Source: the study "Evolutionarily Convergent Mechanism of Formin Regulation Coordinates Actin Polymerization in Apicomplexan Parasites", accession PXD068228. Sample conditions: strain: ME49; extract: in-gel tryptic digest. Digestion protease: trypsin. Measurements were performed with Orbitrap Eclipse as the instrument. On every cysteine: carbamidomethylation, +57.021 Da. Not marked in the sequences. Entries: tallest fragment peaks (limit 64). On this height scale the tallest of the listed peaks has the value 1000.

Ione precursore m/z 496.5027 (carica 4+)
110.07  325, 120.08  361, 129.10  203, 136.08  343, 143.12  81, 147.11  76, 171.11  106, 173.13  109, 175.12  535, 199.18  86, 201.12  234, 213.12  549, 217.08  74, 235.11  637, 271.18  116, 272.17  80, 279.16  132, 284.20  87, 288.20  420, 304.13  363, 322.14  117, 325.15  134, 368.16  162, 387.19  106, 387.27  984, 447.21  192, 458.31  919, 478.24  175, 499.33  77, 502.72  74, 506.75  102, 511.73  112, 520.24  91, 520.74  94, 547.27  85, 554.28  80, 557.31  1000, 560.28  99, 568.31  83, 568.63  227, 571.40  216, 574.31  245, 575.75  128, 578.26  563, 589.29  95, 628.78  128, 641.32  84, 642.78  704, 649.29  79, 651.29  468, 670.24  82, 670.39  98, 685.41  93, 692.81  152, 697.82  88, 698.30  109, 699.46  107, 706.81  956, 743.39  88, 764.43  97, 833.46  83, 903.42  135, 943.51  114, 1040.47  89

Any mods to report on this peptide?
No, there is none to report.

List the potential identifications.
DFQRPVCHDEQLAVLR 99%

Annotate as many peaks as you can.
y1 at 175.12; y2 at 288.20; y3 at 387.27; y4 at 458.31; y5 at 571.40; y6 at 699.46; y8 at 943.51; y14+++ at 574.31; b4 at 547.27; b6 at 743.39; b7 at 903.42; b8 at 1040.47; b8++ at 520.74; b9++ at 578.26; b10++ at 642.78; b11++ at 706.81; y2-NH3 at 271.18; b8-H2O++ at 511.73; b11-NH3++ at 698.30; a2 at 235.11; AV-CO internal at 143.12; AV internal at 171.11; LAV internal at 284.20; Imm-H at 110.07; Imm-F at 120.08

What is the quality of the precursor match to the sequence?
The calculated m/z is 496.5021, so the error is +1.2 ppm.

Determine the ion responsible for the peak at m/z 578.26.
The ion at m/z 578.26 is b9++, corresponding to the first 9 residues (DFQRPVCHD), charge 2+.

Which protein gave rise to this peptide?
Uncharacterized protein (TGME49_319510, A0A125YM63), residues 224 to 239.

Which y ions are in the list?
y1, y2, y3, y4, y5, y6, y8 and y14.